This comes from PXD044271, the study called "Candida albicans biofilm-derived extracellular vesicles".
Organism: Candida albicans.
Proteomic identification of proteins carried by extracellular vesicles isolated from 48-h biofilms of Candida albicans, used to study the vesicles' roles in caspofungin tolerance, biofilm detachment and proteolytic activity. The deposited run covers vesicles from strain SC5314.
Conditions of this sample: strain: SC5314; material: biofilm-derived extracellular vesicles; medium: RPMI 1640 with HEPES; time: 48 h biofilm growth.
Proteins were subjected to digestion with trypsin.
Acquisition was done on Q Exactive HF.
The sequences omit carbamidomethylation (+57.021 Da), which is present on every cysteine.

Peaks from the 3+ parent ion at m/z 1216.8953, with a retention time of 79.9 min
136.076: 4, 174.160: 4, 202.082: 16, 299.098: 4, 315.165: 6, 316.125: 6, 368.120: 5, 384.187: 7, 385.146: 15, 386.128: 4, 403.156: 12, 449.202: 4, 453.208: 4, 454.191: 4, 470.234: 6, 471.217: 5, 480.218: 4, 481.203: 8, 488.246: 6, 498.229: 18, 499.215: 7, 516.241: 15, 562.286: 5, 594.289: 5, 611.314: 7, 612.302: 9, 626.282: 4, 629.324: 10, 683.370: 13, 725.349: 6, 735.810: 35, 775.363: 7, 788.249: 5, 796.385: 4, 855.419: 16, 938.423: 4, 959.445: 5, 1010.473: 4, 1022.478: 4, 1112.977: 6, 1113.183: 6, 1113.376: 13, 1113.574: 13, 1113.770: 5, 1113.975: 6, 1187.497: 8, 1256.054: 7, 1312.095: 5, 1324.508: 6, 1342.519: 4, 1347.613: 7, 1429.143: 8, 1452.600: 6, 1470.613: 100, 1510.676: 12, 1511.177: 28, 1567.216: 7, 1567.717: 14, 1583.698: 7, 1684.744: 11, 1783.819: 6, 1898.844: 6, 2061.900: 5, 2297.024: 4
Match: NSNSLIYYALDVYAYDVTIPGEGCN(deam)GDGTSYKK
How sure: 98%
Modified residues: deamidation on N25; Molecular formula: C161H238N38O57S; Mass error: +0.7 ppm; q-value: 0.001; From protein: pH-regulated antigen PRA1 (PRA1, P87020); Order taken from the database: N1-S2, L10-A14, P20-E22, G23-N25, G26-D27, G28-K33
Fragment ions:
136.076: 4 <imm Y>, 174.160: 4 <?>, 202.082: 16 <b2>, 299.098: 4 <b3-NH3>, 315.165: 6 <internal NSL>, 316.125: 6 <b3>, 368.120: 5 <?>, 384.187: 7 <?>, 385.146: 15 <b4-H2O>, 386.128: 4 <b4-NH3>, 403.156: 12 <b4>, 449.202: 4 <internal DVYA>, 453.208: 4 <?>, 454.191: 4 <?>, 470.234: 6 <?>, 471.217: 5 <?>, 480.218: 4 <?>, 481.203: 8 <?>, 488.246: 6 <a5>, 498.229: 18 <b5-H2O>, 499.215: 7 <b5-NH3>, 516.241: 15 <b5>, 562.286: 5 <?>, 594.289: 5 <?>, 611.314: 7 <b6-H2O>, 612.302: 9 <b6-NH3>, 626.282: 4 <?>, 629.324: 10 <b6>, 683.370: 13 <y6>, 725.349: 6 <?>, 735.810: 35 <y14++>, 775.363: 7 <b7-NH3>, 788.249: 5 <?>, 796.385: 4 <?>, 855.419: 16 <y8>, 938.423: 4 <b8-NH3>, 959.445: 5 <?>, 1010.473: 4 <?>, 1022.478: 4 <?>, 1112.977: 6 <?>, 1113.183: 6 <?>, 1113.376: 13 <?>, 1113.574: 13 <?>, 1113.770: 5 <?>, 1113.975: 6 <?>, 1187.497: 8 <y11>, 1256.054: 7 <?>, 1312.095: 5 <y24++>, 1324.508: 6 <?>, 1342.519: 4 <?>, 1347.613: 7 <y25++>, 1429.143: 8 <y26++>, 1452.600: 6 <y14-H2O>, 1470.613: 100 <y14>, 1510.676: 12 <y27++>, 1511.177: 28 <y27++ isotope>, 1567.216: 7 <y28++>, 1567.717: 14 <y28++ isotope>, 1583.698: 7 <y15>, 1684.744: 11 <y16>, 1783.819: 6 <y17>, 1898.844: 6 <y18>, 2061.900: 5 <y19>, 2297.024: 4 <?>